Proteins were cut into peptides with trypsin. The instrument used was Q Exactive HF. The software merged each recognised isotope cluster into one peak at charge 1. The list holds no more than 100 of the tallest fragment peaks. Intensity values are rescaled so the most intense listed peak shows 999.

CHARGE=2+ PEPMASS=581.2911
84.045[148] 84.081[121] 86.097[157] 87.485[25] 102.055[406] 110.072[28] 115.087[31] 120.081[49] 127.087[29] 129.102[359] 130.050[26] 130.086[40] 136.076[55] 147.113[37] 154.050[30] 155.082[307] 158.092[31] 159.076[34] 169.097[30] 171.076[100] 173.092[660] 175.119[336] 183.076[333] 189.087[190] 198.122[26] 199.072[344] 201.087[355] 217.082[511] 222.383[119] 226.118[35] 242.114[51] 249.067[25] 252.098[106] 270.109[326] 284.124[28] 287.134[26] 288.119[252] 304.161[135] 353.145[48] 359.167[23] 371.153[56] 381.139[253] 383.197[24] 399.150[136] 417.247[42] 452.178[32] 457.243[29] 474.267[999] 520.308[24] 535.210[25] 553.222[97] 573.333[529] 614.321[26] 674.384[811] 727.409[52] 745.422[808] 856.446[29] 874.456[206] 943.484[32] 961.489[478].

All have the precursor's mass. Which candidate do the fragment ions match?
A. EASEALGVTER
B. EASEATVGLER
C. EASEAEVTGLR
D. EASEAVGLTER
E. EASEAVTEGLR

The answer is B, EASEATVGLER.

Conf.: very strong, 99%
Assignments:
* 84.045 = imm E-H2O
* 86.097 = imm L/I
* 102.055 = a1
* 158.092 = y1-NH3
* 159.076 = int AS
* 173.092 = a2
* 175.119 = y1
* 183.076 = b2-H2O
* 189.087 = int SE-CO
* 199.072 = int SE-H2O
* 201.087 = b2
* 217.082 = int SE
* 270.109 = b3-H2O
* 287.134 = y2-NH3
* 288.119 = b3
* 304.161 = y2
* 399.150 = b4-H2O
* 417.247 = y3
* 457.243 = y4-NH3
* 474.267 = y4
* 573.333 = y5
* 674.384 = y6
* 727.409 = y7-H2O
* 745.422 = y7
* 856.446 = y8-H2O
* 874.456 = y8
* 943.484 = y9-H2O
* 961.489 = y9